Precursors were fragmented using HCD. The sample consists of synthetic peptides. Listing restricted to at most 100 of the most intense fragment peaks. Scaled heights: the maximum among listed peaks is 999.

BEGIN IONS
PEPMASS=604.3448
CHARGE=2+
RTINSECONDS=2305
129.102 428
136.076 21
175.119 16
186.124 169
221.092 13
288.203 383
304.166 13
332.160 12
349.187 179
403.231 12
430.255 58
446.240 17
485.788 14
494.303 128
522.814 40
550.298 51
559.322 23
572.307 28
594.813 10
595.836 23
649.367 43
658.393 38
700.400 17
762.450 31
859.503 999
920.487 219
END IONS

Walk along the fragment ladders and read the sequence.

In neutral form, the 2+ precursor at m/z 604.3448 has a mass of 1206.675 Da.

y series (read from the C-terminus; start 19.018, water plus a proton):
y1 175.119: +156.101 = R
y2 288.203: +113.084 = L/I
y3 403.231: +115.028 = D
y4 550.298: +147.067 = F
y5 649.367: +99.069 = V
y6 762.450: +113.083 = L/I
y7 859.503: +97.053 = P
Gap from the last y ion to MH+: 348.18 = residues left unassigned

The b ions, taken from the N-terminus, build up from a proton (1.007):
b2 221.092: +220.085 = a mass that would fit G + Y
b3 349.187: +128.095 = K
b4 446.240: +97.053 = P
b5 559.322: +113.082 = L/I
b6 658.393: +99.071 = V
b8 920.487: +262.094 = a mass that would fit D + F, or M + M
Step from the last b ion to MH+ less water: 269.18 = a mass that would fit L/I + R

So far the sequence reads <gap 220.085>KPLVFDLR, with masses in place of the unread parts. Each L may be isoleucine.

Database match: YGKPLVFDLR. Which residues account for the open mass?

YG accounts for the 220.085 gap (calc. 220.085).
The whole peptide comes to 1206.676 Da, against 1206.675 measured.

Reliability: confident
Fragment annotation: 175.119 (y1), 288.203 (y2), 403.231 (y3), 550.298 (y4), 649.367 (y5), 762.450 (y6), 859.503 (y7), 430.255 (y7 2+), 494.303 (y8 2+), 522.814 (y9 2+), 221.092 (b2), 349.187 (b3), 446.240 (b4), 559.322 (b5), 658.393 (b6), 920.487 (b8), 485.788 (y8-NH3 2+), 332.160 (b3-NH3), 595.836 (precursor-NH3 2+), 186.124 (internal GK), 572.307 (internal PLVFD), 136.076 (Imm-Y)